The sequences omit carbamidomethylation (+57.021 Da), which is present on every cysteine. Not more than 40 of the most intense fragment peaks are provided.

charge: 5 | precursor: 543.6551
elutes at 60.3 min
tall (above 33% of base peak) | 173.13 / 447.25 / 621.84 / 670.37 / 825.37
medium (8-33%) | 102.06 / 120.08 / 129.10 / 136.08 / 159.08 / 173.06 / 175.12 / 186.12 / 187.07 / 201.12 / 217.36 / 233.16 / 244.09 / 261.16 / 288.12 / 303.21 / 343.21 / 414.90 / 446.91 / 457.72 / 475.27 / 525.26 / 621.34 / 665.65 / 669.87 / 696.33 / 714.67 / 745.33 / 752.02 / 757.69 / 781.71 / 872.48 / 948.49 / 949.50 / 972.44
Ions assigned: 102.06 imm. E | 120.08 imm. F | 173.13 a2 | 175.12 y1 | 201.12 b2 | 244.09 DGA internal | 303.21 y2 | 475.27 y4 | 665.65 y19³⁺ | 714.67 y20³⁺ | 757.69 y21³⁺
Sequence: SLDGAEFSRPASVSENHDAGPDGDKR
Confidence in the match: 90%
Mods: none
Theoretical neutral mass: 2713.2328 Da
Precursor error: +2.3 ppm
Explained intensity: 32%
Cleavages seen: 7 of 25
Protein: Band 4.1-like protein 1 (EPB41L1, Q9H4G0)
Protein positions: 430-455
Measured neutral mass: 2713.239 Da

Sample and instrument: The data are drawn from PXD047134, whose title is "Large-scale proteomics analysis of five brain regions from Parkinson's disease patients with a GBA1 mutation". Sample source (organism): Homo sapiens. Conditions of this sample: material: brain tissue; clinical group: idiopathic Parkinson's disease. Digest: trypsin. Fragmentation was carried out by HCD, with Q Exactive HF as the instrument.